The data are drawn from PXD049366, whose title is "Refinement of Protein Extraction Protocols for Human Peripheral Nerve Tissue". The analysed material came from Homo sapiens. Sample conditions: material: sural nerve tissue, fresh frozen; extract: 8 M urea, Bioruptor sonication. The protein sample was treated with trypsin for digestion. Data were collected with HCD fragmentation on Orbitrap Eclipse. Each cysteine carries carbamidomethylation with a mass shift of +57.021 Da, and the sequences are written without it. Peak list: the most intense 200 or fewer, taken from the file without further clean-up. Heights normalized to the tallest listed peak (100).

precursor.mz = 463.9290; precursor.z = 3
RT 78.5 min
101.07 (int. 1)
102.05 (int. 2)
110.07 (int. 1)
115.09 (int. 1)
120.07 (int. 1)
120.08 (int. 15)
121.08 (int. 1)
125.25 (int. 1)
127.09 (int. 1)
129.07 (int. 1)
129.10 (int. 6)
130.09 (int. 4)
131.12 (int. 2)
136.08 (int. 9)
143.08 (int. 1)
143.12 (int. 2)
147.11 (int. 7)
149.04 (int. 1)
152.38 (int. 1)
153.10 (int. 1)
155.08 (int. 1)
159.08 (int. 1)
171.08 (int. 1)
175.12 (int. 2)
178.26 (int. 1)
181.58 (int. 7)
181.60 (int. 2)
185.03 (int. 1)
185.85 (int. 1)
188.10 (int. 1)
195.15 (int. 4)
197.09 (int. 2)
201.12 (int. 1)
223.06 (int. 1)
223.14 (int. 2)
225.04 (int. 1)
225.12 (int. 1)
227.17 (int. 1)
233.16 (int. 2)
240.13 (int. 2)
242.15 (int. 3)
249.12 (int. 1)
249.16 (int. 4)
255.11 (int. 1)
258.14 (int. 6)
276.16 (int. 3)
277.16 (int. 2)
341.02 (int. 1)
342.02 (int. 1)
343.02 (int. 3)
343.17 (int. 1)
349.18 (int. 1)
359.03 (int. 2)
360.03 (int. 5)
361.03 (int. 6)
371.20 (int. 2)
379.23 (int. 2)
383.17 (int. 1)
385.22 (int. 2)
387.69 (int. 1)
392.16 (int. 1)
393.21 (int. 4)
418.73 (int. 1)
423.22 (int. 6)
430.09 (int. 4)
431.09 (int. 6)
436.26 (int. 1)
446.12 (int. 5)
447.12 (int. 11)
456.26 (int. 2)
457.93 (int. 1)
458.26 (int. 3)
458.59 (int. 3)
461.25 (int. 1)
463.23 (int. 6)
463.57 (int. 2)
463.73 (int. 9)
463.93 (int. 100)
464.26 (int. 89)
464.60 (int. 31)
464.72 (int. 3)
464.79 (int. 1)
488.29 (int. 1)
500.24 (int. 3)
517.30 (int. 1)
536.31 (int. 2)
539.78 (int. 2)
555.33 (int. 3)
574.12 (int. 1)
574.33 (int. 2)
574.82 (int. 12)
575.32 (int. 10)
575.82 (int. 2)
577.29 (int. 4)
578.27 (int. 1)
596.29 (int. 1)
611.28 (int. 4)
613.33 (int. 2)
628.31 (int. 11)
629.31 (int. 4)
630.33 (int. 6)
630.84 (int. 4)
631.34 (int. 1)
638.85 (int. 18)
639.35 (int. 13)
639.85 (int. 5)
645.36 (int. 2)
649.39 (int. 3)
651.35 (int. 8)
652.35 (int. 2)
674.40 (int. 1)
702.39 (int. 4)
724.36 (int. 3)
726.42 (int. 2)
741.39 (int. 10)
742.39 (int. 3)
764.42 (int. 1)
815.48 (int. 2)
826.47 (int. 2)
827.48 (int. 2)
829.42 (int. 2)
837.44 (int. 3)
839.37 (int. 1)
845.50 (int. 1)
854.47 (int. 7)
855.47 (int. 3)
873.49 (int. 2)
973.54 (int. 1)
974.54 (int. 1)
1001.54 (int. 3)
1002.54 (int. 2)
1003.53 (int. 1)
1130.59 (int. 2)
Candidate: IQDRLDILFEK
Assignment confidence: near certain
Other contenders: none
Modifications: none; Formula: C63H104N16O19; Theoretical neutral mass: 1388.7664 Da; Precursor error: -0.9 ppm; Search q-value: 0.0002; Species: Homo sapiens; Measured neutral mass: 1388.765 Da; Order not shown by the fragments: R4-L5
Assigned peaks: immonium Q = 101.07 | immonium E = 102.05 | immonium F = 120.08 | immonium F iso1 = 121.08 | y1-H2O = 129.10 | y1-NH3 = 130.09 | y1 = 147.11 | b2-NH3 = 225.12 | b2 = 242.15 | y2-H2O = 258.14 | y2 = 276.16 | b6(2+) = 371.20 | int DRL = 385.22 | y3 = 423.22 | prec-H2O(3+) = 457.93 | prec-NH3(3+) = 458.26 | prec-NH3(3+) iso1 = 458.59 | prec(3+) = 463.93 | prec(3+) iso1 = 464.26 | prec(3+) iso2 = 464.60 | int DRLD = 500.24 | y8(2+) = 517.30 | y4 = 536.31 | y9(2+) = 574.82 | y9(2+) iso1 = 575.32 | y9(2+) iso2 = 575.82 | b10-H2O(2+) = 613.33 | y10-NH3(2+) = 630.33 | y10-NH3(2+) iso1 = 630.84 | y10-NH3(2+) iso2 = 631.34 | y10(2+) = 638.85 | y10(2+) iso1 = 639.35 | y10(2+) iso2 = 639.85 | y5 = 649.39 | b6-NH3 = 724.36 | b6 = 741.39 | b6 iso1 = 742.39 | y6 = 764.42 | b7-NH3 = 837.44 | b7 = 854.47 | b7 iso1 = 855.47